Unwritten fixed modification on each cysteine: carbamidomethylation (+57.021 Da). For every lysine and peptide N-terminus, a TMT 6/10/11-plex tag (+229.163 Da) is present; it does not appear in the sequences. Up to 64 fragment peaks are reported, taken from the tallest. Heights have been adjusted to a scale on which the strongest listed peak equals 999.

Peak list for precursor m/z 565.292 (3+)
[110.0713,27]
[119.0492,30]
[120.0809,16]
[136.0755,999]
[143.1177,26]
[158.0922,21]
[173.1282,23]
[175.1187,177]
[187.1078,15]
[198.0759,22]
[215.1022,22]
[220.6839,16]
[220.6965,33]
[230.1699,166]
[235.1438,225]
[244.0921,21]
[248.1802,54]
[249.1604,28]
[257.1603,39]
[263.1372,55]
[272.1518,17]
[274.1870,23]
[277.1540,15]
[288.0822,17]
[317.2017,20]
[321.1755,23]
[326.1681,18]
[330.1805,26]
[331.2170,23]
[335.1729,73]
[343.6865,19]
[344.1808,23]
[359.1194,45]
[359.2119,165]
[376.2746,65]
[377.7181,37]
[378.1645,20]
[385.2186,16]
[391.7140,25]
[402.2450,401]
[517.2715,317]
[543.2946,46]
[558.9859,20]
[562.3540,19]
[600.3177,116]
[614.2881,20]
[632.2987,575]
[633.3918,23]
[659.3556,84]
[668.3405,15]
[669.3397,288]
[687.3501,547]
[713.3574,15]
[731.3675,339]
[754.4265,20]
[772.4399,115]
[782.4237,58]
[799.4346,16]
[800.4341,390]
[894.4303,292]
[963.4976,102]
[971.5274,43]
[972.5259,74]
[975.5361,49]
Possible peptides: {"EPSGSIYVDDGAVR": "very strong, 99%"}
Modified residues: only the fixed ones
Elemental formula: C70[13C]4H117N18[15N]O26
Calculated mass: 1692.8522 Da
Matched intensity: 87%
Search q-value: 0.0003
Neutral mass: 1692.854 Da
What each peak is: imm. Y at 136.0755, y6 at 632.2987, b5 at 687.3501, y4 at 402.2450, b6 at 800.4341, y7 at 731.3675, y5 at 517.2715, y8 at 894.4303, b5-H2O at 669.3397, internal YV-CO at 235.1438, y1 at 175.1187, whole tag at 230.1699, b1 at 359.2119, b4 at 600.3177, a6 at 772.4399, b7 at 963.4976, a5 at 659.3556, b6-H2O at 782.4237, internal YV at 263.1372, b3 at 543.2946, internal DDGA at 359.1194, y2-NH3 at 257.1603, internal IY-CO at 249.1604, a1 at 331.2170, y2 at 274.1870, internal VD at 215.1022, y1-NH3 at 158.0922, internal DGA at 244.0921, internal YVD at 378.1645, y6-H2O at 614.2881, internal DDG at 288.0822, y4-NH3 at 385.2186, internal IY at 277.1540, y7-H2O at 713.3574, internal VD-CO at 187.1078

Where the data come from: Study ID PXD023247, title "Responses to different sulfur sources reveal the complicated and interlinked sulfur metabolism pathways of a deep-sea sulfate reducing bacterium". Biological source: Oceanidesulfovibrio marinus. Cells lysed by sonication in 8 M urea; reduced, alkylated, trypsin digested; TMT labelled, pooled; high-pH reverse-phase fractionation; nanoLC-MS/MS on Q Exactive Plus, NSI positive mode, data-dependent acquisition. Conditions of this sample: run type: fraction series; strain: CS1; material: cells. Cleavage enzyme: trypsin. Measured on Q Exactive Plus (HCD).